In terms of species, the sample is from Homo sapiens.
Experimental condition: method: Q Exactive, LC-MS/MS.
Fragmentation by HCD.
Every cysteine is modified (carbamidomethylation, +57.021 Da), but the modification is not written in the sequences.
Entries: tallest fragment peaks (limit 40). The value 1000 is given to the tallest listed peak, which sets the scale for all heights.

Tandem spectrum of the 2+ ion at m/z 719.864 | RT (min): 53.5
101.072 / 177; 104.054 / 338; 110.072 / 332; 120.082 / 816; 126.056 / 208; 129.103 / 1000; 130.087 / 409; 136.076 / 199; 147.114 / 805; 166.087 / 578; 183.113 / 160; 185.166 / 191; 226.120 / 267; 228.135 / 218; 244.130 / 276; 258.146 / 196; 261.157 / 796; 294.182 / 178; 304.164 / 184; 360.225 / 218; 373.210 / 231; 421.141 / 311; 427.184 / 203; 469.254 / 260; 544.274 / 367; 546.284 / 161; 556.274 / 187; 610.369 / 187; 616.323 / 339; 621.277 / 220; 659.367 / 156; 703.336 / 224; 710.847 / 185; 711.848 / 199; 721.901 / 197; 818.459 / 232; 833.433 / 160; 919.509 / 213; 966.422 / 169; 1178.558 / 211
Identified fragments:
ion	m/z
y1	147.114
y2	261.157
y3	360.225
y5	610.369
y7	818.459
y8	919.509
b4	421.141
b9	966.422
b11	1178.558
y1-H2O	129.103
y1-NH3	130.087
y2-NH3	244.130
parent-H2O^2	710.847
immonium M	104.054
immonium H	110.072
Peptide: SSMDVTHAHLVNK (prob. 99%)
Modified residues: none; Formula: C60H99N19O20S; Calculated mass: 1437.7034 Da; Bond coverage: 8 of 12; Species: Homo sapiens; Measured neutral mass: 1437.713 Da; Residues the ladder does not order: S1-D4, H7-A8